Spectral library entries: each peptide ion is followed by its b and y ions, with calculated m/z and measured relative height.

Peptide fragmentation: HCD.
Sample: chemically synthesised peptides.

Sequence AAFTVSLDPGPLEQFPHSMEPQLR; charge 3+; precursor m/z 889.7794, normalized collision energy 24
175.119	2 y1+
290.150	3 b3+
391.198	8 b4+
490.266	6 b5+
513.314	4 y4+
577.298	2 b6+
642.357	1 y5+
690.382	1 b7+
773.397	1 y6+
805.409	7 b8+
806.401	3 y13++
854.927	6 y14++
860.429	2 y7+
883.438	8 y15++
931.965	100 y16++
989.478	24 y17++
997.488	1 y8+
1013.491	1 b19++
1046.020	9 y18++
1089.536	28 y19++
1094.541	8 y9+
1139.070	6 y20++
1189.594	2 y21++
1241.609	2 y10+

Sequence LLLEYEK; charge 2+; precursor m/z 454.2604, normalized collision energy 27
147.113	4 y1+
227.175	27 b2+
276.155	5 y2+
341.176	2 y5++
397.718	1 y6++
439.219	16 y3+
568.261	15 y4+
681.345	100 y5+
794.429	25 y6+

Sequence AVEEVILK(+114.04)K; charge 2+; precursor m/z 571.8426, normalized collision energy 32
147.113	10 y1+
171.113	73 b2+
300.155	23 b3+
308.213	2 y4++
389.251	67 y2+
429.198	33 b4+
486.790	2 y7++
502.335	84 y3+
528.266	13 b5+
536.324	2 y8++
615.419	91 y4+
641.350	4 b6+
714.487	66 y5+
754.435	2 b7+
843.530	60 y6+
972.572	100 y7+
996.572	1 b8+
1071.641	1 y8+

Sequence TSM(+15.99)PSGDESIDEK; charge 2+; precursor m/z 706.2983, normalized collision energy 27
147.113	2 y1+
189.087	3 b2+
276.155	6 y2+
336.122	15 b3+
391.182	5 y3+
504.266	1 y4+
538.741	11 y10++
591.298	4 y5+
612.258	44 y11++
655.774	2 y12++
720.341	3 y6+
835.368	2 y7+
892.389	7 y8+
979.421	6 y9+
1076.474	100 y10+
1223.510	2 y11+

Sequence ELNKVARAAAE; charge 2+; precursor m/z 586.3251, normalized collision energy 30
148.060	19 y1+
219.098	19 y2+
290.135	2 y3+
357.177	9 b3+
361.172	3 y4+
406.243	4 b7++
408.240	10 y8++
441.761	6 b8++
465.262	60 y9++
477.280	20 b9++
485.272	7 b4+
512.799	28 b10++
517.273	13 y5+
521.804	30 y10++
584.340	12 b5+
588.310	83 y6+
655.377	2 b6+
687.378	100 y7+
811.478	3 b7+
815.473	29 y8+
929.516	33 y9+
953.553	6 b9+
1024.590	4 b10+